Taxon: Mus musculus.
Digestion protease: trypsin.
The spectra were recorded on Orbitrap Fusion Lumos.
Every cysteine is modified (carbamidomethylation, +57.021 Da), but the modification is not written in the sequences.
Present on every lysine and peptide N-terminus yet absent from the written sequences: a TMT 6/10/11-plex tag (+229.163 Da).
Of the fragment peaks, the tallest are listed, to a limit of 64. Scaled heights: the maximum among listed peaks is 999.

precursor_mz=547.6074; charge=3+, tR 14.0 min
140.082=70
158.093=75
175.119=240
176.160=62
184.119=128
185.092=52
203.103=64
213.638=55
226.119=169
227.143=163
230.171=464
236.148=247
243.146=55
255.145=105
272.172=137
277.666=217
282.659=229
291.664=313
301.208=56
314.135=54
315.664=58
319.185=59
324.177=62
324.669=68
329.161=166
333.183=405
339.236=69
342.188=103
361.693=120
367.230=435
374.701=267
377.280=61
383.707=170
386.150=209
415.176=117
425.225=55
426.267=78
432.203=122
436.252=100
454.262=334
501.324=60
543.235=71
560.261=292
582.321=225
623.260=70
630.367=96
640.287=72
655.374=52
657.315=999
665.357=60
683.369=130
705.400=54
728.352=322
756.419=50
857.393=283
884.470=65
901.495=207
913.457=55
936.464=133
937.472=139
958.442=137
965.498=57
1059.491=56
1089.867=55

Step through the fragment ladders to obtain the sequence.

A neutral mass of 1639.800 Da follows from the precursor at m/z 547.6074 with charge 3+.

y ladder as read from the C-terminus, with water plus a proton (19.018) as the base:
y1 175.119: +156.101 = R
y2 272.172: +97.053 = P
y3 432.203: +160.031 = C(+57.02)
y4 560.261: +128.058 = Q
y5 657.315: +97.054 = P
y6 728.352: +71.037 = A
y7 857.393: +129.041 = E
y8 958.442: +101.049 = T
y9 1059.491: +101.049 = T
From the last y ion up to MH+: 581.32 = a gap (residues unknown)

b series, N-terminal residue first, counted from a proton (1.007):
b1 367.230: +366.223 = H with the terminal +229.16
b2 454.262: +87.032 = S
b3 582.321: +128.059 = Q
b4 683.369: +101.048 = T
b6 913.457: +230.088 = maybe E + T; order not shown

HSQTTEAPQCPR, calculated mass 1639.794 Da, is the peptide that was matched.

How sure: secure
Assignments:
m/z 158.093: y(1)-NH3
m/z 175.119: y(1)
m/z 184.119: b(1)^2+
m/z 185.092: int. TT-H2O
m/z 203.103: int. TT
m/z 226.119: int. PQ
m/z 230.171: cleaved tag
m/z 255.145: y(2)-NH3
m/z 272.172: y(2)
m/z 282.659: b(3)-H2O^2+
m/z 291.664: b(3)^2+
m/z 329.161: y(5)^2+
m/z 333.183: b(4)-H2O^2+
m/z 339.236: a(1)
m/z 342.188: b(4)^2+
m/z 367.230: b(1)
m/z 383.707: b(5)-H2O^2+
m/z 386.150: int. PQC
m/z 415.176: y(3)-NH3
m/z 426.267: a(2)
m/z 432.203: y(3)
m/z 436.252: b(2)-H2O
m/z 454.262: b(2)
m/z 543.235: y(4)-NH3
m/z 560.261: y(4)
m/z 582.321: b(3)
m/z 640.287: y(5)-NH3
m/z 655.374: a(4)
m/z 657.315: y(5)
m/z 665.357: b(4)-H2O
m/z 683.369: b(4)
m/z 728.352: y(6)
m/z 857.393: y(7)
m/z 913.457: b(6)
m/z 958.442: y(8)
m/z 1059.491: y(9)